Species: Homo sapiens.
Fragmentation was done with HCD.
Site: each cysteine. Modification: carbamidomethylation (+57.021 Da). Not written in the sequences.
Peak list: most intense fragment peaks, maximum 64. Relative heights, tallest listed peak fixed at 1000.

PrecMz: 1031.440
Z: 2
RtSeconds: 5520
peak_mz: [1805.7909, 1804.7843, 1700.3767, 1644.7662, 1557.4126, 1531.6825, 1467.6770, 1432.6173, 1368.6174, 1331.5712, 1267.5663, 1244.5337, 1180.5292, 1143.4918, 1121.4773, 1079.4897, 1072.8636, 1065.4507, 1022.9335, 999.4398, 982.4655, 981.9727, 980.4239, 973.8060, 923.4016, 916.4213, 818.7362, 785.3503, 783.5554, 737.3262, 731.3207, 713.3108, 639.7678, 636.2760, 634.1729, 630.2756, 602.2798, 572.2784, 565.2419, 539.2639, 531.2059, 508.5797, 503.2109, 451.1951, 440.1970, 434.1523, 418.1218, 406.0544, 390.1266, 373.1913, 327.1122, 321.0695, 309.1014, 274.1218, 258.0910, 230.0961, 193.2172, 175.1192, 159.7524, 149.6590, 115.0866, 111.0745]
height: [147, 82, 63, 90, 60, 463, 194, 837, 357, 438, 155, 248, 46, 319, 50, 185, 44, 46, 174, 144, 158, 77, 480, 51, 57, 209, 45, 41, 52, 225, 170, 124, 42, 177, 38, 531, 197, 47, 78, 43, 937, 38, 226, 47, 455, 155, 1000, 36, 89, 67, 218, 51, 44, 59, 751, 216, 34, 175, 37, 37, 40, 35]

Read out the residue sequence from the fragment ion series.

The neutral mass of the precursor (m/z 1031.440, 2+) is 2060.865 Da.

With water plus a proton (19.018) as the starting point, the y ladder from the C-terminus reads:
y1 175.1192: +156.1014 = R
y3 451.1951: +276.0759 = possibly E + M(+15.99)
y4 565.2419: +114.0468 = N
y5 636.2760: +71.0341 = A
y6 737.3262: +101.0502 = T
y7 923.4016: +186.0754 = W
y8 980.4239: +57.0223 = G
y9 1143.4918: +163.0679 = Y
y10 1244.5337: +101.0419 = T
y11 1331.5712: +87.0375 = S
y12 1432.6173: +101.0461 = T
y13 1531.6825: +99.0652 = V
y14 1644.7662: +113.0837 = L/I
y15 1804.7843: +160.0181 = C(+57.02)
Gap from the last y ion to MH+: 257.09 = possibly C(+57.02) + P, or E + Q

In the b series, reading runs from the N-terminus and begins at a proton (1.007):
b2 258.0910: +257.0837 = possibly C(+57.02) + P, or E + Q
b3 418.1218: +160.0308 = C(+57.02)
b4 531.2059: +113.0841 = L/I
b5 630.2756: +99.0697 = V
b6 731.3207: +101.0451 = T

Partial sequence: [gap 257.0837]CLVTSTYGWTAN[gap 276.0759]R. I and L are not distinguished.

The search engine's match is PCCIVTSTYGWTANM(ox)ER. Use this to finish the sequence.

- PC(cam): calculated 257.083, observed 257.0837
- M(ox)E: calculated 276.078, observed 276.0759
Calculated mass 2060.875 Da; observed 2060.865 Da.

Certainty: 0.99
Assignments: 175.1192: y1; 451.1951: y3; 565.2419: y4; 636.2760: y5; 737.3262: y6; 923.4016: y7; 980.4239: y8; 1143.4918: y9; 1244.5337: y10; 1331.5712: y11; 1432.6173: y12; 1531.6825: y13; 1644.7662: y14; 1804.7843: y15; 258.0910: b2; 418.1218: b3; 531.2059: b4; 630.2756: b5; 731.3207: b6; 572.2784: y5-CH4SO; 1079.4897: y9-CH4SO; 1267.5663: y11-CH4SO; 1368.6174: y12-CH4SO; 713.3108: b6-H2O; 1121.4773: b10-H2O; 230.0961: a2; 390.1266: a3; 503.2109: a4; 602.2798: a5; 999.4398: prec-CH4SO^2; 1022.9335: prec-NH3^2; 274.1218: int. CI; 321.0695: int. CC; 373.1913: int. CIV; 434.1523: int. CCI; 1805.7909: y15 isotope